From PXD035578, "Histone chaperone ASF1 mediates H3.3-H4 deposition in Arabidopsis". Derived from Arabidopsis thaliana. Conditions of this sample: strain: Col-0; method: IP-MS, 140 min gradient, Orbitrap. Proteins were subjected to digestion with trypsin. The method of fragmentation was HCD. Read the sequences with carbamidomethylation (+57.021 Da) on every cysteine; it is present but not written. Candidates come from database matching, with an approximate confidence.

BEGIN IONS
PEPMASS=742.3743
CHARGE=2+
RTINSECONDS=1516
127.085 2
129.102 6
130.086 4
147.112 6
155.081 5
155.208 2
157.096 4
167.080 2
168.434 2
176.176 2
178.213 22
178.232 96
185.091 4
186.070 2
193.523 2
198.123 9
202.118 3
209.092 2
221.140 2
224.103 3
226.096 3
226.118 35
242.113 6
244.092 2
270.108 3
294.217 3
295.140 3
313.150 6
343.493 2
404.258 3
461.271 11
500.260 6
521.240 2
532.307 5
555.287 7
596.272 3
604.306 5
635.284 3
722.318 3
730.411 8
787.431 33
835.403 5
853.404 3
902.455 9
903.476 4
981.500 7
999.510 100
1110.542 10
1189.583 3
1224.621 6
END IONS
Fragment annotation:
147.11  y1 +K
461.27  y5
532.31  y6 +A
730.41  y8 +PT
787.43  y9 +G
902.46  y10 +D
999.51  y11 +P
500.26  y11^2
1224.62  y13 +PQ
129.10  y1-H2O
130.09  y1-NH3
981.50  y11-H2O
1110.54  y12-NH3
555.29  y12-H2O^2
604.31  y13-NH3^2
155.08  b2-H2O
242.11  b3-H2O
157.10  internal-SP-CO
167.08  internal-SP-H2O
185.09  internal-SP
198.12  internal-PQ-CO
226.12  internal-PQ
270.11  internal-PDG
295.14  internal-SPQ-H2O
313.15  internal-SPQ
Putative peptide: ATSPQPDGPTAGGSLK 99%
Mods: none
Error: +1.8 ppm
Explained intensity: 62%
Neutral mass: 1482.734 Da
Stretches of unproven order: A1-S3, P4-Q5, P9-T10, G12-L15